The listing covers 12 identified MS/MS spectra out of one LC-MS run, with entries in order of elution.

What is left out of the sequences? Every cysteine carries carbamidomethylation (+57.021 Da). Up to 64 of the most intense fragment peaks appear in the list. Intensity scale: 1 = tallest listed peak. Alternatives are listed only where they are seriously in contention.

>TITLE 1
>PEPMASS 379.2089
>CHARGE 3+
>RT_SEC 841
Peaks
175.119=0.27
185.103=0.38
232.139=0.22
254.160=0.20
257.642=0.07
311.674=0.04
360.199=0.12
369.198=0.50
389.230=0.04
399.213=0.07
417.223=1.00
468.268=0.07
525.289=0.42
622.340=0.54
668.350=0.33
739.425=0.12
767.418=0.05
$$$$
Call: RPYPPGVHGR (confidence 99%)
Molecular formula: C51H78N18O12
Mass error: +0.2 ppm
What each peak is: 175.119 y1, 232.139 y2, 369.198 y3, 185.103 y3++, 468.268 y4, 525.289 y5, 622.340 y6, 311.674 y6++, 360.199 y7++, 254.160 b2, 417.223 b3, 257.642 b4++, 668.350 b6, 767.418 b7, 399.213 b3-H2O, 389.230 a3, 739.425 a7

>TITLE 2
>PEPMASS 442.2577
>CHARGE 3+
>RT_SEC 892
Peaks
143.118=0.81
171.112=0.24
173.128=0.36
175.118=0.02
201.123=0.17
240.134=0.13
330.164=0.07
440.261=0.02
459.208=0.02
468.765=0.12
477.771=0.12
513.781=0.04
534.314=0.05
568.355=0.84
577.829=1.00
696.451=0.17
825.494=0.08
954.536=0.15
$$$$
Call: AVSIEEKPARPK (confidence 99%)
Molecular formula: C58H101N17O18
Mass error: +0.2 ppm
What each peak is: 568.355 y5, 696.451 y6, 825.494 y7, 954.536 y8, 477.771 y8++, 534.314 y9++, 577.829 y10++, 171.112 b2, 468.765 y8-H2O++, 240.134 b3-H2O, 143.118 a2, 173.128 internal SI-CO, 201.123 internal SI, 330.164 internal SIE, 459.208 internal SIEE

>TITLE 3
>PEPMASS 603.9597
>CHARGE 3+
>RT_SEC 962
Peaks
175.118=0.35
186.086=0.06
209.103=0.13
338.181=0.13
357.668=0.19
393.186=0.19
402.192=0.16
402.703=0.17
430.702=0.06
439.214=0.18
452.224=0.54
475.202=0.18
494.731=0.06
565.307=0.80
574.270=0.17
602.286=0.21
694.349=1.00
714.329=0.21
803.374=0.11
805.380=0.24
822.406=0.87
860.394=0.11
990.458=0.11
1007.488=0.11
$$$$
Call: AHHEVGTAGQQEINYR (confidence 99%)
Molecular formula: C76H116N26O26
Mass error: +1.0 ppm
What each peak is: 175.118 y1, 338.181 y2, 452.224 y3, 565.307 y4, 694.349 y5, 822.406 y6, 1007.488 y8, 209.103 b2, 475.202 b4, 574.270 b5, 803.374 b8, 402.192 b8++, 860.394 b9, 430.702 b9++, 494.731 b10++, 805.380 y6-NH3, 402.703 y6-H2O++, 990.458 y8-NH3, 714.329 b7-H2O, 357.668 b7-H2O++, 393.186 b8-H2O++, 186.086 internal GQ

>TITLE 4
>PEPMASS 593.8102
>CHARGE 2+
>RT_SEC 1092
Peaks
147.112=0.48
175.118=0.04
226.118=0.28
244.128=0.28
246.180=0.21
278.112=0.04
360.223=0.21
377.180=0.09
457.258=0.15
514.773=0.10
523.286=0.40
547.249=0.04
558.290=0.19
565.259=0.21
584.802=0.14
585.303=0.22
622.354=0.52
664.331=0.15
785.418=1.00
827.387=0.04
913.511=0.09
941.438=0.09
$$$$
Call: ASDKYVYNVK (confidence 99%)
Molecular formula: C54H83N13O17
Mass error: +2.4 ppm
What each peak is: 147.112 y1, 246.180 y2, 360.223 y3, 523.286 y4, 622.354 y5, 785.418 y6, 913.511 y7, 457.258 y7++, 514.773 y8++, 558.290 y9++, 565.259 b5, 664.331 b6, 827.387 b7, 941.438 b8, 547.249 b5-H2O, 584.802 parent-H2O++, 244.128 internal DK, 278.112 internal YN, 377.180 internal VYN

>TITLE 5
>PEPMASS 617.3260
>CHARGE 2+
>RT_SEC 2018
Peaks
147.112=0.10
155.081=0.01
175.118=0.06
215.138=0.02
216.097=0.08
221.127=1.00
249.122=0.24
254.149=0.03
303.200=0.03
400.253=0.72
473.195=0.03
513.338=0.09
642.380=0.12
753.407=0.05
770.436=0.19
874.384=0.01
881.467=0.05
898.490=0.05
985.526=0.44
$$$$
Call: TFSQQELPGVK (confidence 99%)
Molecular formula: C55H88N14O18
Mass error: -2.2 ppm
What each peak is: 147.112 y1, 303.200 y3, 400.253 y4, 513.338 y5, 642.380 y6, 770.436 y7, 898.490 y8, 985.526 y9, 249.122 b2, 753.407 y7-NH3, 881.467 y8-NH3, 221.127 a2, 155.081 internal PG, 216.097 internal SQ, 254.149 internal PGV, 473.195 internal SQQE

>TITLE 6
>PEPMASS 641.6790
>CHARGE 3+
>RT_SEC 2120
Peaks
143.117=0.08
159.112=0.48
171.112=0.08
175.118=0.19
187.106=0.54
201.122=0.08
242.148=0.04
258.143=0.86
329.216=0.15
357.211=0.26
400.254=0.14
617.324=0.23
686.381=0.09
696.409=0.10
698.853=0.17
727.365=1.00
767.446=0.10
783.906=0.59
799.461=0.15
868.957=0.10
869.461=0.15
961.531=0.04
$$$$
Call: SVAVIGYGSQGHAHALSLR (confidence 99%)
Molecular formula: C84H135N27O25
Mass error: +1.5 ppm
What each peak is: 175.118 y1, 696.409 y6, 767.446 y7, 961.531 y9, 617.324 y12++, 698.853 y13++, 727.365 y14++, 783.906 y15++, 868.957 y17++, 187.106 b2, 258.143 b3, 357.211 b4, 159.112 a2, 329.216 a4, 143.117 internal VA-CO, 171.112 internal VA, 201.122 internal LS, 869.461 y17++ M+1

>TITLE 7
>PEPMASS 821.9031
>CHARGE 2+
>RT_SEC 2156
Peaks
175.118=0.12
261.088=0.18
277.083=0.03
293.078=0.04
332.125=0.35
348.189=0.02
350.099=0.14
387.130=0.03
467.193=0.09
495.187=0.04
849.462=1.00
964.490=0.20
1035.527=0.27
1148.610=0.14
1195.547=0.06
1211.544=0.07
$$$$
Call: MEAYLADPAGAAHVAR (confidence 90%)
Molecular formula: C71H111N21O22S
Mass error: -1.0 ppm
What each peak is: 175.118 y1, 849.462 y9, 964.490 y10, 1035.527 y11, 1148.610 y12, 261.088 b2, 332.125 b3, 495.187 b4, 467.193 a4, 348.189 internal AYL

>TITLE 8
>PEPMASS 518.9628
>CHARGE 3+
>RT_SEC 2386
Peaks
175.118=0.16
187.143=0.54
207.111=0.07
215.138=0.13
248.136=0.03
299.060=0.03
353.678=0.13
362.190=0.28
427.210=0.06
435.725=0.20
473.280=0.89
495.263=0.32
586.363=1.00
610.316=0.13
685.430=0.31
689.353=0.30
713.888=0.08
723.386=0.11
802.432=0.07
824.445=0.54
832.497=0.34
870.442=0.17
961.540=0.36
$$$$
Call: KAGTHVEFVLGQIR (confidence 99%)
Molecular formula: C70H115N21O19
Mass error: -0.8 ppm
What each peak is: 175.118 y1, 473.280 y4, 586.363 y5, 685.430 y6, 832.497 y7, 961.540 y8, 713.888 y13++, 495.263 b5, 248.136 b5++, 362.190 b7++, 870.442 b8, 435.725 b8++, 353.678 b7-NH3++, 427.210 b8-NH3++

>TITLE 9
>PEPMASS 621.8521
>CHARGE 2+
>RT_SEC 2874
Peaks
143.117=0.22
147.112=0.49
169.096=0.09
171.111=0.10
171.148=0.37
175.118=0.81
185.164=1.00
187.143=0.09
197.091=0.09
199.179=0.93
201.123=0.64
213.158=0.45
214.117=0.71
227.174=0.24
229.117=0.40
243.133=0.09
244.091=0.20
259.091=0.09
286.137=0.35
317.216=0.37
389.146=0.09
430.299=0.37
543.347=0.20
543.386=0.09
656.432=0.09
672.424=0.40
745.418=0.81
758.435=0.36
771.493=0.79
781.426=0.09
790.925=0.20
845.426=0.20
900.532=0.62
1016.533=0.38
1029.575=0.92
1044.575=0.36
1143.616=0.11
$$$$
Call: VNEEVEIIGIK (confidence 99%)
Molecular formula: C55H95N13O19
Mass error: +2.4 ppm
What each peak is: 147.112 y1, 317.216 y3, 430.299 y4, 543.386 y5, 672.424 y6, 771.493 y7, 900.532 y8, 1029.575 y9, 1143.616 y10, 214.117 b2, 197.091 b2-NH3

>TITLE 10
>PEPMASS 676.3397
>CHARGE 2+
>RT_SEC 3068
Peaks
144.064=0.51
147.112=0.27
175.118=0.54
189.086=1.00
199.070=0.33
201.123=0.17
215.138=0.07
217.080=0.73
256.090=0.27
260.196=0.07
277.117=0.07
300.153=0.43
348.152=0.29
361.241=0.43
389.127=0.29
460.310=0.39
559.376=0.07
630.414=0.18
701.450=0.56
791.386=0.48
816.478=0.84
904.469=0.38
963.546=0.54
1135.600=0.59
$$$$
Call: DTGDFDAAVVTLK (confidence 99%)
Molecular formula: C59H94N14O22
Mass error: -1.4 ppm
What each peak is: 147.112 y1, 260.196 y2, 361.241 y3, 460.310 y4, 559.376 y5, 630.414 y6, 701.450 y7, 816.478 y8, 963.546 y9, 1135.600 y11, 217.080 b2, 389.127 b4, 199.070 b2-H2O, 256.090 b3-H2O, 189.086 a2, 201.123 internal VT, 215.138 internal TL

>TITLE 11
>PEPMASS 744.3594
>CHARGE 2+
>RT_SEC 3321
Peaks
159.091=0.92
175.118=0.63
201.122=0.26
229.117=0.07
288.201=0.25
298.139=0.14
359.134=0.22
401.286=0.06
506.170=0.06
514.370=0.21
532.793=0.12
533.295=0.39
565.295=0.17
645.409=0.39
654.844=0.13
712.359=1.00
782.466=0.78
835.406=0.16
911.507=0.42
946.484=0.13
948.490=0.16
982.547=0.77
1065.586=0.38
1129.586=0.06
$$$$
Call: DGWM(+15.99)AEHMLILR (confidence 99%)
Molecular formula: C65H102N18O18S2
Mass error: -1.2 ppm
What each peak is: 175.118 y1, 288.201 y2, 401.286 y3, 514.370 y4, 645.409 y5, 782.466 y6, 911.507 y7, 982.547 y8, 1129.586 y9, 565.295 y9++, 359.134 b3, 506.170 b4, 1065.586 y9-CH4SO, 533.295 y9-CH4SO++, 712.359 parent-CH4SO++, 159.091 imm. W

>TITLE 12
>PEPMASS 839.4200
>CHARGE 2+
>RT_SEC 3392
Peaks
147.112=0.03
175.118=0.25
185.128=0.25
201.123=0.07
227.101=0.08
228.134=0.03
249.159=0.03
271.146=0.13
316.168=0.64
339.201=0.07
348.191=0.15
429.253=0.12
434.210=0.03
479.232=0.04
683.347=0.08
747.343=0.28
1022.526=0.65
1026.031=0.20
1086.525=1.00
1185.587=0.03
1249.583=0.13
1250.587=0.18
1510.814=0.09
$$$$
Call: LAMLYPEIPEM(+15.99)QAR (confidence 90%)
Molecular formula: C74H120N18O22S2
Mass error: -0.7 ppm
What each peak is: 175.118 y1, 747.343 y6, 1086.525 y9, 1249.583 y10, 185.128 b2, 316.168 b3, 429.253 b4, 683.347 y6-CH4SO, 1022.526 y9-CH4SO, 1185.587 y10-CH4SO, 227.101 internal PE, 479.232 internal AMLY, 1250.587 y10 M+1

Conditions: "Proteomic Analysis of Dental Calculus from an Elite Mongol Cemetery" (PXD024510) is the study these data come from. Dental calculus demineralised and proteins extracted by SP3 modified for calculus, trypsin digestion; nanoLC on C18 HSS T3 column, Q Exactive or Q Exactive HF, data-dependent top-12 HCD. The sample: organism: Homo sapiens; material: dental calculus (archaeological); extract: SP3 protein extraction, trypsin digest. The proteins underwent trypsin digestion.